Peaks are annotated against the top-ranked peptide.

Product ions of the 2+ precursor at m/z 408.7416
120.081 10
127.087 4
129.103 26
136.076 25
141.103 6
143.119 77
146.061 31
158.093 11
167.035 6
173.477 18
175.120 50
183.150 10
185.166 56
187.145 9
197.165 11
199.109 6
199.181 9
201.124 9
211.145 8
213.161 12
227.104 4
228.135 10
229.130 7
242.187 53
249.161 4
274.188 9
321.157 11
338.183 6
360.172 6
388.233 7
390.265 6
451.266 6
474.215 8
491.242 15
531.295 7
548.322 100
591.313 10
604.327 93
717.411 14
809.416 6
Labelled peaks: y(5) at 604.327 | a(2) at 185.166 | y(1) at 175.120 | y(4) at 491.242 | y(6) at 717.411 | b(2) at 213.161 | y(1)-NH3 at 158.093 | y(4)-NH3 at 474.215 | y(2)-NH3 at 229.130 | y(3)-NH3 at 360.172
Possible identities: {"VILNMAR": "98%"}
Elemental formula: C35H65N11O9S
Precursor mass error: -0.1 ppm
Bonds covered: 4 of 6
From protein: Membrane protein, Bmp family (DVU_1067, Q72D62)
Taxon: Nitratidesulfovibrio vulgaris
Neutral mass: 815.469 Da
Order taken from the database: N4-A6

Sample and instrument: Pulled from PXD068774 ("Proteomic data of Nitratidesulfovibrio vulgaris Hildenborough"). The sample derives from Nitratidesulfovibrio vulgaris str. Hildenborough. Experimental condition: strain: Hildenborough DSM 644; material: whole cell pellet; treatment: no sulfamethoxazole; dose: 0 µM; medium: hydrogen, acetate, sulfate; time: day 31, late stationary phase; extract: tryptic digest of crude extract. Peptides were produced with trypsin as the protease. The fragmentation method was HCD, and the measurements were made on Orbitrap Fusion.